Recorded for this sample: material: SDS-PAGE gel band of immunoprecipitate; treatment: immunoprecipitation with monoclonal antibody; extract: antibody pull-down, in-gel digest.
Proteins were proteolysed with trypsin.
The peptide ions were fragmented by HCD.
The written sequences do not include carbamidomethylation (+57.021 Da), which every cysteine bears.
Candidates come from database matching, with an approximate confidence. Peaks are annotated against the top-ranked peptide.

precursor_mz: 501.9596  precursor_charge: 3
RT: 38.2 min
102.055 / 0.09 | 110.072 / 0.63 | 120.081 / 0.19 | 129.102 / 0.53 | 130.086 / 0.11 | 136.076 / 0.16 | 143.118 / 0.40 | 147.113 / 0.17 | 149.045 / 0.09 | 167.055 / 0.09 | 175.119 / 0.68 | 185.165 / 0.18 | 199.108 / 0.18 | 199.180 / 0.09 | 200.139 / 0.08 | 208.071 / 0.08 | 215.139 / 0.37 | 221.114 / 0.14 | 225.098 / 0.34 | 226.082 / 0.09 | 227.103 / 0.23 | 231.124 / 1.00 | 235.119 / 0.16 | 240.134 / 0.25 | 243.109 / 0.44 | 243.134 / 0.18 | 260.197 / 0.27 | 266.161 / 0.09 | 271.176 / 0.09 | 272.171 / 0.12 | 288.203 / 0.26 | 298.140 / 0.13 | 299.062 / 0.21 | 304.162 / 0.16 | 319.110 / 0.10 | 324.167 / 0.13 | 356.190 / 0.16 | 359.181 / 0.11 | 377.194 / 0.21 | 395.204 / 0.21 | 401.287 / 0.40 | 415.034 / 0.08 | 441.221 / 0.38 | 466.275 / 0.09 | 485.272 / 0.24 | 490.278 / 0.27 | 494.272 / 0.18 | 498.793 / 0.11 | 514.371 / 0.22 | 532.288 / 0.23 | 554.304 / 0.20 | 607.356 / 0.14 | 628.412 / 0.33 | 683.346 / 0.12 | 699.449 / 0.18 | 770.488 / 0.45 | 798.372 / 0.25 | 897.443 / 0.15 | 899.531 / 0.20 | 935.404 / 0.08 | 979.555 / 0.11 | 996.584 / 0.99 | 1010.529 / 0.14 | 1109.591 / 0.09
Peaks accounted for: 175.119: y_1 +R, 288.203: y_2 +L, 401.287: y_3 +L, 514.371: y_4 +L, 628.412: y_5 +N, 699.449: y_6 +A, 770.488: y_7 +A, 899.531: y_8 +E, 996.584: y_9 +P, 498.793: y_9^2+, 243.134: b_2 +IE, 271.176: y_2-17, 979.555: y_9-17, 490.278: b_4-18, 359.181: b_6-17^2+, 215.139: a_2, 298.140: PEA internal, 377.194: EKH-18 internal, 395.204: EKH internal, 102.055: immonium E, 110.072: immonium H
Candidate peptides:
  IEKHPEAANLLLR - 99%
Calculated monoisotopic mass: 1502.8569 Da | Error: +0.0 ppm | Intensity explained: 42% | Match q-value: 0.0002 | Neutral mass: 1502.857 Da